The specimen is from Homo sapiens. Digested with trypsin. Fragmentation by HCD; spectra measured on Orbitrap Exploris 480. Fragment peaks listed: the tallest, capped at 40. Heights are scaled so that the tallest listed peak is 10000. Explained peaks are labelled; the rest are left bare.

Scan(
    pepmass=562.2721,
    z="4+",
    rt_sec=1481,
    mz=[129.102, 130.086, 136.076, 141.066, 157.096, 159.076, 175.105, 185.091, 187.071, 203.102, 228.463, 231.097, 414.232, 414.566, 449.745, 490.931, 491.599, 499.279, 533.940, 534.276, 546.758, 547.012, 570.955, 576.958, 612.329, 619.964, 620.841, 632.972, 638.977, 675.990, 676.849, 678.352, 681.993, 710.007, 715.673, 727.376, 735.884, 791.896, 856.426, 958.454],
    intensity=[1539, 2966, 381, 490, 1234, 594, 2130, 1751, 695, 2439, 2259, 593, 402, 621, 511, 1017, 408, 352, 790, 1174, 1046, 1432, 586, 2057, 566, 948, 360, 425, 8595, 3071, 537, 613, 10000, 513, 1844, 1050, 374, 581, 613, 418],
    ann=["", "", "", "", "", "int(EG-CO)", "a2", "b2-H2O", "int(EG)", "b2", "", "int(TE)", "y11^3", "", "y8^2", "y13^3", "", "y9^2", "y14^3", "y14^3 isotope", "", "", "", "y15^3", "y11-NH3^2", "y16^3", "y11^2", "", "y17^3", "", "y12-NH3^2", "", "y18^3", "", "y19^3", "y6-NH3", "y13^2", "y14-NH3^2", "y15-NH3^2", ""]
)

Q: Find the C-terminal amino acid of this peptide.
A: The residue is arginine (R).

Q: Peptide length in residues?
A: Its length is 20 residues.

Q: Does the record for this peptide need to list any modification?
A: Modifications to report: none.

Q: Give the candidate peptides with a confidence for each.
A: TTEGEEETESRVPGSTRPQR
Conf.: confident

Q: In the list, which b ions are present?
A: b2.

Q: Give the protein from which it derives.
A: Nesprin-2 (SYNE2, Q8WXH0), residues 6807 to 6826.

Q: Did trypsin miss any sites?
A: 1: after R11.

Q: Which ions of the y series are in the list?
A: y8, y9, y11, y13, y14, y15, y16, y17, y18 and y19.